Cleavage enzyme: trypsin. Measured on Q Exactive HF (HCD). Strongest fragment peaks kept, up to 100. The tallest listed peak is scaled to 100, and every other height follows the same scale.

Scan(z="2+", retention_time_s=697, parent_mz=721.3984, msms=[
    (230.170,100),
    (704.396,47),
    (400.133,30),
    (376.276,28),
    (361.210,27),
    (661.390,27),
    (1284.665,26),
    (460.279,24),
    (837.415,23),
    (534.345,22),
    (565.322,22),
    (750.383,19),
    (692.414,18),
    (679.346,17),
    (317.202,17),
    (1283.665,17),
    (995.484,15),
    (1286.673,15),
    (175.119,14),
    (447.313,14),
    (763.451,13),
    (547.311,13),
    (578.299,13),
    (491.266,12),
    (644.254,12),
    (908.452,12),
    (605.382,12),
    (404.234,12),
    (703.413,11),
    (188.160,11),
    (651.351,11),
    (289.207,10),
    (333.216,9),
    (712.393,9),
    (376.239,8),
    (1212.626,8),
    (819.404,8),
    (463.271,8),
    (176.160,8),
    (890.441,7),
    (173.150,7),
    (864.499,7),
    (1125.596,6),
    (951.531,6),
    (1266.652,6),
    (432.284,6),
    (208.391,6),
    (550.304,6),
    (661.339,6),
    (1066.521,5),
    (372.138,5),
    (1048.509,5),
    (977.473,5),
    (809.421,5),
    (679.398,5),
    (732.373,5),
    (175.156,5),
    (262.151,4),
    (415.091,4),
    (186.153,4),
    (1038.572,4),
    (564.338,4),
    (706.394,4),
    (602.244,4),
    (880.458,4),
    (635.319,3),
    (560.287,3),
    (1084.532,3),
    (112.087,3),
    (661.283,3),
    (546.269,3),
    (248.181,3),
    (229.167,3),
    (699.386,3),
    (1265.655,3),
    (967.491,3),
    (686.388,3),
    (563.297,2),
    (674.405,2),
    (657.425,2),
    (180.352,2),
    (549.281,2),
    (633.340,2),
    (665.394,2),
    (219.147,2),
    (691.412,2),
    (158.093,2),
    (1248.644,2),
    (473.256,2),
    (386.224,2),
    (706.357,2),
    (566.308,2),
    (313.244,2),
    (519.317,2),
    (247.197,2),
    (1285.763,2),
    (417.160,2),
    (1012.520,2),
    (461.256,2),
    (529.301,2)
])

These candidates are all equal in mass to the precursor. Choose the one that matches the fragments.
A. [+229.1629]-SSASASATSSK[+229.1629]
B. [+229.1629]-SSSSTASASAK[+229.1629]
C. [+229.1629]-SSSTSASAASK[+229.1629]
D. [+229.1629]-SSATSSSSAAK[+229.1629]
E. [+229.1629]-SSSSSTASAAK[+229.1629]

The peptide is [+229.1629]-SSSSTASASAK[+229.1629] (B). Matched ions (b and y): 8 for A, 21 for B, 17 for C, 13 for D and 15 for E.

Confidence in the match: 99%
Peaks accounted for: 230.170 = intact tag; 289.207 = a1; 317.202 = b1; 376.239 = a2; 376.276 = y1; 386.224 = b2-H2O; 404.234 = b2; 447.313 = y2; 463.271 = a3; 473.256 = b3-H2O; 491.266 = b3; 534.345 = y3; 550.304 = a4; 560.287 = b4-H2O; 563.297 = y10 2+; 578.299 = b4; 605.382 = y4; 651.351 = a5; 661.339 = b5-H2O; 674.405 = y5-H2O; 679.346 = b5; 692.414 = y5; 712.393 = precursor-H2O 2+; 732.373 = b6-H2O; 750.383 = b6; 763.451 = y6; 809.421 = a7; 819.404 = b7-H2O; 837.415 = b7; 864.499 = y7; 880.458 = a8; 890.441 = b8-H2O; 908.452 = b8; 951.531 = y8; 967.491 = a9; 977.473 = b9-H2O; 995.484 = b9; 1038.572 = y9; 1048.509 = b10-H2O; 1066.521 = b10; 1125.596 = y10